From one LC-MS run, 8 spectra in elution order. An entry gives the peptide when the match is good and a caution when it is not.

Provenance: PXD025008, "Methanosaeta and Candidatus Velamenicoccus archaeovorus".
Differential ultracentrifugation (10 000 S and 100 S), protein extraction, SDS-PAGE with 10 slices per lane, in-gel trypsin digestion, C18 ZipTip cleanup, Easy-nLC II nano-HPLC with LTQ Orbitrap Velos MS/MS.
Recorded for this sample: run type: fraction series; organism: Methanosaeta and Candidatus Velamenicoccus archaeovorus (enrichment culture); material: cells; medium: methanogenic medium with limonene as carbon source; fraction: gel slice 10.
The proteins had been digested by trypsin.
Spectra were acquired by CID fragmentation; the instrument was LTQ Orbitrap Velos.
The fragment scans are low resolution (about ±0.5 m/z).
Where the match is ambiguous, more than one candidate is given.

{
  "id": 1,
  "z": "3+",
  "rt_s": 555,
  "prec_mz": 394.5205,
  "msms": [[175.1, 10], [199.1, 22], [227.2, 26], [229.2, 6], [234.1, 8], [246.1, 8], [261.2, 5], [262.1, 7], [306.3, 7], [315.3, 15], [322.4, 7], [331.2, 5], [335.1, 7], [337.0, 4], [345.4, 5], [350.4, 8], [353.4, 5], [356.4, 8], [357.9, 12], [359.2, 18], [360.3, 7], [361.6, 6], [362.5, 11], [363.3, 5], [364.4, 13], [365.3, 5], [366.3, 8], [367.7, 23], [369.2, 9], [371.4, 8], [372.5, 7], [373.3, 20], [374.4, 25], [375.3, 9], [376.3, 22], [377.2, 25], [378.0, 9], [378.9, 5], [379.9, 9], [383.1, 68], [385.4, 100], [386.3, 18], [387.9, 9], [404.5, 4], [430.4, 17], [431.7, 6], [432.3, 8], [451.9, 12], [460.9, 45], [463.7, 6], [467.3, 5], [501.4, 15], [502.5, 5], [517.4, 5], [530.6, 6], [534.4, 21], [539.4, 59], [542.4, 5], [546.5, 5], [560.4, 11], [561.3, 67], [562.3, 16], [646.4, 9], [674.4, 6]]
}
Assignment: unassigned
Observed mass: 1180.540 Da

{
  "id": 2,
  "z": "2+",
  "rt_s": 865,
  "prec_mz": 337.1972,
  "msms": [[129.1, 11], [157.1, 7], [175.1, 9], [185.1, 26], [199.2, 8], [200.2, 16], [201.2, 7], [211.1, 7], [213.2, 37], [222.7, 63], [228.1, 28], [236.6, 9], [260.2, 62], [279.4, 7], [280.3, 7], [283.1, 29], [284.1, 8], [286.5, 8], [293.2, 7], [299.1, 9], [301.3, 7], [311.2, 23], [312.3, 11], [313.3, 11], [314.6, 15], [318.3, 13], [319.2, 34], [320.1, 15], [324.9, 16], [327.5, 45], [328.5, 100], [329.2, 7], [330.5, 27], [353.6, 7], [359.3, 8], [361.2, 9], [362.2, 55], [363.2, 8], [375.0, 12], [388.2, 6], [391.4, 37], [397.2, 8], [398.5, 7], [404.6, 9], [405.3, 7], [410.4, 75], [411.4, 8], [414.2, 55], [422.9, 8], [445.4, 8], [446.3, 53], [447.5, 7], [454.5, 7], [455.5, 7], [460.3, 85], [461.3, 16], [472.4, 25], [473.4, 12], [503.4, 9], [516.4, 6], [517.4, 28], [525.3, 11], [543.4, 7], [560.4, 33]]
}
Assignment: unidentified
Observed mass: 672.380 Da

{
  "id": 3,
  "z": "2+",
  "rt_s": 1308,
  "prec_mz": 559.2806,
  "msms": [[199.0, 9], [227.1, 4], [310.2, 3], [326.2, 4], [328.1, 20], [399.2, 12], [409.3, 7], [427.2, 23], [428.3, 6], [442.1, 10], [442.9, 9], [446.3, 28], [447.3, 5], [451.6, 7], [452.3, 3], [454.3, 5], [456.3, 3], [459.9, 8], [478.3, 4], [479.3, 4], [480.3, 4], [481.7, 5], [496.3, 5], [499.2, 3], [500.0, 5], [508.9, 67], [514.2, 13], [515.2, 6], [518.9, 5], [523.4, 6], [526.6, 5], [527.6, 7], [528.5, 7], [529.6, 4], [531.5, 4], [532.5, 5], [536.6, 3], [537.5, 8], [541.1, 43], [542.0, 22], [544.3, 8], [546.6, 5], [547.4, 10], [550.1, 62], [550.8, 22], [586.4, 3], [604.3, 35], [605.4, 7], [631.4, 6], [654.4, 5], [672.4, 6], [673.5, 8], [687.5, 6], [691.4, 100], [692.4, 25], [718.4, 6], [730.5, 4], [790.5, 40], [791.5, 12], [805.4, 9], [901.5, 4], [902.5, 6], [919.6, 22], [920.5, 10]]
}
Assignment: no reliable match
Observed mass: 1116.547 Da

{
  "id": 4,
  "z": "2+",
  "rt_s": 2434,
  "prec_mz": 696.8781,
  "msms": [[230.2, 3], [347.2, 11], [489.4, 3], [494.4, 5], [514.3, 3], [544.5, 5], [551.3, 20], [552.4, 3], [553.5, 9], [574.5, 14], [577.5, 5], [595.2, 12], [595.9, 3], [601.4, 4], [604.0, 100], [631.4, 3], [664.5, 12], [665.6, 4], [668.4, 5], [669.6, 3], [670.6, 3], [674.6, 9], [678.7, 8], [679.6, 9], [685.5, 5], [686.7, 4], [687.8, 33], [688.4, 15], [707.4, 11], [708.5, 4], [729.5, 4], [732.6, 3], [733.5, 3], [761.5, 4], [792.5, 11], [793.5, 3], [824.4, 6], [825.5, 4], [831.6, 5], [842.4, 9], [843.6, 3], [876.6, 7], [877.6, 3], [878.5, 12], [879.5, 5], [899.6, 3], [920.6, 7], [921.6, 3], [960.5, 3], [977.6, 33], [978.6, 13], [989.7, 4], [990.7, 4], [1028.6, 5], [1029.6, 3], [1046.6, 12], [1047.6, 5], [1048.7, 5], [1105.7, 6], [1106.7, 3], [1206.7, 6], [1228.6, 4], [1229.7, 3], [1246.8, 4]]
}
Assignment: unassigned
Observed mass: 1391.742 Da

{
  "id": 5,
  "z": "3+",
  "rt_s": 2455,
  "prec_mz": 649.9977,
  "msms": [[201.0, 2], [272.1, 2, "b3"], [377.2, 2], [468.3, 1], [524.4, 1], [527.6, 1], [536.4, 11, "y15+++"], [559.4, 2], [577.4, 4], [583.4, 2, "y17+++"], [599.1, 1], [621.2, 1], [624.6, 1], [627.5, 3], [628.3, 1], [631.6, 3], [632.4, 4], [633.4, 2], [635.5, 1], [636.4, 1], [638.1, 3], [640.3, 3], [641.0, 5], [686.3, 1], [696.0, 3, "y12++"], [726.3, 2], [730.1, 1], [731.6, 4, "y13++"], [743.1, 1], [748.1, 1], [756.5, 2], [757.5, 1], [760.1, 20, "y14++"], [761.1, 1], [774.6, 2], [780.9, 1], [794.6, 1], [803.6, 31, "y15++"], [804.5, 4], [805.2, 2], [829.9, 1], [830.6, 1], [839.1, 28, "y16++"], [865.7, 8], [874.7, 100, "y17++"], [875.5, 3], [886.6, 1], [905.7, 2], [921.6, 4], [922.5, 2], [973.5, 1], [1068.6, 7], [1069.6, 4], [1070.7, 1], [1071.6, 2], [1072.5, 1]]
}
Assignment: SLAASGASMDEVANQIQKK [highly likely]
Bond coverage: 6 of 18
Observed mass: 1946.971 Da

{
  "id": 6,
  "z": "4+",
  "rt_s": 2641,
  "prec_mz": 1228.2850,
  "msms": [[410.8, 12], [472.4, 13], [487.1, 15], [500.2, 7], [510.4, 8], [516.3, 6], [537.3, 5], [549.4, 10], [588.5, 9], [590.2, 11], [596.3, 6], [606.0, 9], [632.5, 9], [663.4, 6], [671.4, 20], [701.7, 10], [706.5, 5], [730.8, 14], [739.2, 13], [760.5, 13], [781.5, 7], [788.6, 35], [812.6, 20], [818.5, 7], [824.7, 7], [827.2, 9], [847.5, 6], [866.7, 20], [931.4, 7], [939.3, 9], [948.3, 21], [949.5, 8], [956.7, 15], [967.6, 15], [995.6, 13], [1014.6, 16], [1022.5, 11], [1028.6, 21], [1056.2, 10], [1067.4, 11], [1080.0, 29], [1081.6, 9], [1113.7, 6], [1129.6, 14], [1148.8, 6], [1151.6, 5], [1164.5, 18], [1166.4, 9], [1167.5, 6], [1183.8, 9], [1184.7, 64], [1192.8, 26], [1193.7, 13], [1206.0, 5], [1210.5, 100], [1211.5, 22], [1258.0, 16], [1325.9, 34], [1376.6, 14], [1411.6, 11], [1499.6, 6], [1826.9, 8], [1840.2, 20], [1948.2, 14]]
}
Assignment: none found
Observed mass: 4909.111 Da

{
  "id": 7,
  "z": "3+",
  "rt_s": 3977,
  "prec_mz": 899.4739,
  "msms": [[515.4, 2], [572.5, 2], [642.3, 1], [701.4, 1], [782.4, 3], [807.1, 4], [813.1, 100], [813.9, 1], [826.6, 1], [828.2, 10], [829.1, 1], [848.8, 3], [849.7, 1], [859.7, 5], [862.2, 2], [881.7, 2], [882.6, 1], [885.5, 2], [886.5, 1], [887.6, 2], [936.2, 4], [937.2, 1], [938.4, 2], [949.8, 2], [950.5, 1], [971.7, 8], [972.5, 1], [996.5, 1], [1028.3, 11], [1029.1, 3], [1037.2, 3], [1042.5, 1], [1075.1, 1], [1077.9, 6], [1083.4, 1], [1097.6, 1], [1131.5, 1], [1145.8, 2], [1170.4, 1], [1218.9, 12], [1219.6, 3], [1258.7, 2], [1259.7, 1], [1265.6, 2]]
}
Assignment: no peptide assigned
Observed mass: 2695.400 Da

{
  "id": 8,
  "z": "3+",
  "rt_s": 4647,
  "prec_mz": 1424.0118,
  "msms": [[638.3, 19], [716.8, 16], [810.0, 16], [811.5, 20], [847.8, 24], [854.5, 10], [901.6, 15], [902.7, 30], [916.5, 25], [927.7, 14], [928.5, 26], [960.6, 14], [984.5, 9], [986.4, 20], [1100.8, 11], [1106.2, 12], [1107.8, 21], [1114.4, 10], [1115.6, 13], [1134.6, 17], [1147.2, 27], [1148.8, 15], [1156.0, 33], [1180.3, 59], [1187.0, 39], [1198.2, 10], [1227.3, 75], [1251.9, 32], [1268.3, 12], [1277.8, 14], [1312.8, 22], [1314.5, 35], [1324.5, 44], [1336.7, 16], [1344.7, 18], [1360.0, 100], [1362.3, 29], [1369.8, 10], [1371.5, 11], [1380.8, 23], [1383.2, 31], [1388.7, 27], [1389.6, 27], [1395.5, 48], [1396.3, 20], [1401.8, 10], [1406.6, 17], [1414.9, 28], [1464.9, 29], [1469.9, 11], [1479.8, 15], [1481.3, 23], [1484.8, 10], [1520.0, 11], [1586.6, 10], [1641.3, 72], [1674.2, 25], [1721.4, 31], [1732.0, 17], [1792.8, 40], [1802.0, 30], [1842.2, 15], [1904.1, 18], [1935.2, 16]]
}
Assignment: unassigned
Observed mass: 4269.014 Da